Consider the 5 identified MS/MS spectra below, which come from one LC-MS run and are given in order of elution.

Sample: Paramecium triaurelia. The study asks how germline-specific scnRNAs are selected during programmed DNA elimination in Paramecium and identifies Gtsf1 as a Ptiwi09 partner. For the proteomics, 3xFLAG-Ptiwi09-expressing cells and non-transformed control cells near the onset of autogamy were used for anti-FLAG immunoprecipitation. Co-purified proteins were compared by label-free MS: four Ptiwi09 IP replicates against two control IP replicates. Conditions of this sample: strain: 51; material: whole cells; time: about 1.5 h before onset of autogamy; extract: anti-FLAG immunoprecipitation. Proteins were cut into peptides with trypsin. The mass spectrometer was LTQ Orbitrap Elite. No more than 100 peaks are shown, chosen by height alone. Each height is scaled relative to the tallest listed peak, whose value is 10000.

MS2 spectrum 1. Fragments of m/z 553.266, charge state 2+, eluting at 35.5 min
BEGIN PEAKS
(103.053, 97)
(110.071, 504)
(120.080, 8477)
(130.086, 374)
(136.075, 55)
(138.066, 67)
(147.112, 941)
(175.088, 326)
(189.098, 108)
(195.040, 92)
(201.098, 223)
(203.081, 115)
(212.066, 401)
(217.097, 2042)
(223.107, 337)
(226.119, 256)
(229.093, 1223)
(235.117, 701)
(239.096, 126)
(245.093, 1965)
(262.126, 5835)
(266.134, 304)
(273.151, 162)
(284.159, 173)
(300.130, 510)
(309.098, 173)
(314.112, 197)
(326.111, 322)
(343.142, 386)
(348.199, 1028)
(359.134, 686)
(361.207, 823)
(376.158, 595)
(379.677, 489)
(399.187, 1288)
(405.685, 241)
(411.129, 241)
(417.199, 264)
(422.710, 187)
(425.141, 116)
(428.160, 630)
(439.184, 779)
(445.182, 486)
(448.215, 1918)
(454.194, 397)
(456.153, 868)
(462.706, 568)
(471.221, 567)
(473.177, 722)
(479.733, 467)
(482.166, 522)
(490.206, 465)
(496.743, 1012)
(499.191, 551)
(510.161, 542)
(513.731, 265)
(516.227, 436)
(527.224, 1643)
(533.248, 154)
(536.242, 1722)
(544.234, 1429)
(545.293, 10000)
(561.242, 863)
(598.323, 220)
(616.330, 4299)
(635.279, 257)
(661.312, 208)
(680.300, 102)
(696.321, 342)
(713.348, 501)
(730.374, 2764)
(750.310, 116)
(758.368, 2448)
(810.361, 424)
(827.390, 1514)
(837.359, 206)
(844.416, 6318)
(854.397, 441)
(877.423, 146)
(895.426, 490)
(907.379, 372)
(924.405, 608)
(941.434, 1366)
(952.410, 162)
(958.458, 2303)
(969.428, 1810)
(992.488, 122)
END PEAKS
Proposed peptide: FNNNAPSVDK
Chance of being right: 99%
Chemical formula: C47H72N14O17; Explained intensity: 58%; Bond coverage: 7 of 9; Neutral mass: 1104.517 Da
Peak identities: 147.112 y1, 361.207 y3, 545.293 y5, 273.151 y5^2+, 616.330 y6, 730.374 y7, 844.416 y8, 422.710 y8^2+, 958.458 y9, 479.733 y9^2+, 376.158 b3, 490.206 b4, 561.242 b5, 130.086 y1-NH3, 598.323 y6-H2O, 713.348 y7-NH3, 827.390 y8-NH3, 941.434 y9-NH3, 471.221 y9-NH3^2+, 245.093 b2-NH3, 359.134 b3-NH3, 473.177 b4-NH3, 533.248 a5, 201.098 internal-NN-CO, 229.093 internal-NN, 284.159 internal-PSV, 300.130 internal-NNA, 399.187 internal-PSVD, 120.080 imm. F

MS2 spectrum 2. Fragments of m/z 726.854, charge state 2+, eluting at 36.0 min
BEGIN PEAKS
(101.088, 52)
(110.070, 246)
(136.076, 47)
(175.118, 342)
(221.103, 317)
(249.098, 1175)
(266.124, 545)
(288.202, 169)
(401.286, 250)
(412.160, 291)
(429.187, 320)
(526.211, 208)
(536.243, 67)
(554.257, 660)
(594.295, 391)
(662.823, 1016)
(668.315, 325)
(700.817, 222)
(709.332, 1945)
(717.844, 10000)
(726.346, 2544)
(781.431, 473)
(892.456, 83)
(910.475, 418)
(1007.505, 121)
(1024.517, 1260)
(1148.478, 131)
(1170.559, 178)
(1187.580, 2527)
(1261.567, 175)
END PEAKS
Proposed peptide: QHYNENHELLR
Chance of being right: 99%
Chemical formula: C62H93N21O20; Explained intensity: 76%; Bond coverage: 8 of 10; Neutral mass: 1451.693 Da
Peak identities: 175.118 y1, 288.202 y2, 401.286 y3, 781.431 y6, 910.475 y7, 1024.517 y8, 1187.580 y9, 594.295 y9^2+, 662.823 y10^2+, 266.124 b2, 429.187 b3, 892.456 y7-H2O, 1170.559 y9-NH3, 249.098 b2-NH3, 412.160 b3-NH3, 1148.478 b9-NH3, 1261.567 b10-NH3, 717.844 precursor-H2O^2+, 110.070 imm. H, 136.076 imm. Y

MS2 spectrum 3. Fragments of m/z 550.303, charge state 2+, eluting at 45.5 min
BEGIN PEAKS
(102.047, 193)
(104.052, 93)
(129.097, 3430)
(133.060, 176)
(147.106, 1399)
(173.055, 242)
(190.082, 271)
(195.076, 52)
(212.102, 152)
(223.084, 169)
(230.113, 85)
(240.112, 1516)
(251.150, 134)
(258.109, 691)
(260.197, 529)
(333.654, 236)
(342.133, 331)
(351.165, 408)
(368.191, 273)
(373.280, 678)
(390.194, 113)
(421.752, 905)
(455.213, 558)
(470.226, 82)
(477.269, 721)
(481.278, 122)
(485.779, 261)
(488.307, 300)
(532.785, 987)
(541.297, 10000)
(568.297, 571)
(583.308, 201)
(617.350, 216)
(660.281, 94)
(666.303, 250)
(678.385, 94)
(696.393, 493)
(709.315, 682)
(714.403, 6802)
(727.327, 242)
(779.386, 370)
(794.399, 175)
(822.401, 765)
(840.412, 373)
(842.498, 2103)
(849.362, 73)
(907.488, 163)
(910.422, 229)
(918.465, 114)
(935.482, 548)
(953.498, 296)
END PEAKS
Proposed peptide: EQKPEDLLK
Chance of being right: 99%
Chemical formula: C48H82N12O17; Explained intensity: 71%; Bond coverage: 8 of 8; Neutral mass: 1098.591 Da
Peak identities: 260.197 y2, 373.280 y3, 488.307 y4, 617.350 y5, 714.403 y6, 842.498 y7, 421.752 y7^2+, 485.779 y8^2+, 258.109 b2, 727.327 b6, 840.412 b7, 953.498 b8, 696.393 y6-H2O, 477.269 y8-NH3^2+, 368.191 b3-H2O, 709.315 b6-H2O, 822.401 b7-H2O, 935.482 b8-H2O, 230.113 a2, 541.297 precursor-H2O^2+, 455.213 internal-PEDL, 470.226 internal-KPED, 568.297 internal-PEDLL

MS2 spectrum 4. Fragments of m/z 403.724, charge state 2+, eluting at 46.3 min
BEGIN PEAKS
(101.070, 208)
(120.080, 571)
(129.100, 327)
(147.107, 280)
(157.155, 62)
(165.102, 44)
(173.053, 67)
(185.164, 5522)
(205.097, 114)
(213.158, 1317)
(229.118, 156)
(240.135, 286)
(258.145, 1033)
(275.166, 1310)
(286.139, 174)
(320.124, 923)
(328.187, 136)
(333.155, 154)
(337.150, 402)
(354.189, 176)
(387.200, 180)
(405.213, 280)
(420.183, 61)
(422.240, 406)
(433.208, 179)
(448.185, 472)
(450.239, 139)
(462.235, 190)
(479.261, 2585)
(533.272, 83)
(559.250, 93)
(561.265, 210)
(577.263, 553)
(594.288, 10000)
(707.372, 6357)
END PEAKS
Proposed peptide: VLDGFQK
Chance of being right: 99%
Chemical formula: C37H59N9O11; Explained intensity: 91%; Bond coverage: 4 of 6; Neutral mass: 805.433 Da
Peak identities: 422.240 y3, 479.261 y4, 240.135 y4^2+, 594.288 y5, 707.372 y6, 354.189 y6^2+, 213.158 b2, 328.187 b3, 129.100 y1-H2O, 258.145 y2-NH3, 462.235 y4-NH3, 577.263 y5-NH3, 185.164 a2, 205.097 internal-GF, 229.118 internal-LD, 286.139 internal-LDG, 320.124 internal-DGF, 333.155 internal-GFQ, 433.208 internal-LDGF, 448.185 internal-DGFQ, 101.070 imm. Q, 120.080 imm. F

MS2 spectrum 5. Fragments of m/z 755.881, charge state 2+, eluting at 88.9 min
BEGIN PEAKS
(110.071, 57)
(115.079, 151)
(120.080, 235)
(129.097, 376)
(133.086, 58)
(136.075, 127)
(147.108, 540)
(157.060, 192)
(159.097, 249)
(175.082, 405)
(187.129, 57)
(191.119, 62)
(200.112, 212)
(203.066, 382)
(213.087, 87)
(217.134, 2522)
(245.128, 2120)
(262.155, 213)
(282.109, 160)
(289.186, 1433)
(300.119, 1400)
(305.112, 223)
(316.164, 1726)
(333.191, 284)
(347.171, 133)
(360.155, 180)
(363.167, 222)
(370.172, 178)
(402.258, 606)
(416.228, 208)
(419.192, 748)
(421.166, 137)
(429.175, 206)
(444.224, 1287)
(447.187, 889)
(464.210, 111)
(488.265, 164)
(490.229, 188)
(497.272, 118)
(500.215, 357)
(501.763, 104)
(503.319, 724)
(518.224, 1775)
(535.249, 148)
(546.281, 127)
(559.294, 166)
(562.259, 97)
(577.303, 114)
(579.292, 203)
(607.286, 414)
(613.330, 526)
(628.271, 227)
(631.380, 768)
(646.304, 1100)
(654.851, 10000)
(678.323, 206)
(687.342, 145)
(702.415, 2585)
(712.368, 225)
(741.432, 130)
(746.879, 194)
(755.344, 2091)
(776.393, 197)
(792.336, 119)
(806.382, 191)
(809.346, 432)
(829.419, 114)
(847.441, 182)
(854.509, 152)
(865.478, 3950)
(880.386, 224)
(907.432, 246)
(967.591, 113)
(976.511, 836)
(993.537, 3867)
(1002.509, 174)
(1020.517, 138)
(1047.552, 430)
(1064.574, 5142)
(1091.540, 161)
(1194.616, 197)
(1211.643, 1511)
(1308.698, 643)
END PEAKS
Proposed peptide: SDPFAQYAQTLAAK
Chance of being right: 99%
Chemical formula: C68H103N17O22; Explained intensity: 82%; Bond coverage: 10 of 13; Neutral mass: 1509.747 Da
Peak identities: 289.186 y3, 503.319 y5, 631.380 y6, 702.415 y7, 865.478 y8, 993.537 y9, 497.272 y9^2+, 1064.574 y10, 1211.643 y11, 1308.698 y12, 654.851 y12^2+, 712.368 y13^2+, 203.066 b2, 300.119 b3, 447.187 b4, 518.224 b5, 809.346 b7, 880.386 b8, 976.511 y9-NH3, 488.265 y9-H2O^2+, 1047.552 y10-NH3, 1194.616 y11-NH3, 282.109 b3-H2O, 429.175 b4-H2O, 500.215 b5-H2O, 628.271 b6-H2O, 419.192 a4, 490.229 a5, 746.879 precursor-H2O^2+, 213.087 internal-DP, 217.134 internal-PF-CO, 245.128 internal-PF, 316.164 internal-PFA, 347.171 internal-FAQ, 360.155 internal-DPF, 363.167 internal-AQY, 444.224 internal-PFAQ, 464.210 internal-YAQT, 607.286 internal-PFAQY, 678.323 internal-PFAQYA, 120.080 imm. F, 136.075 imm. Y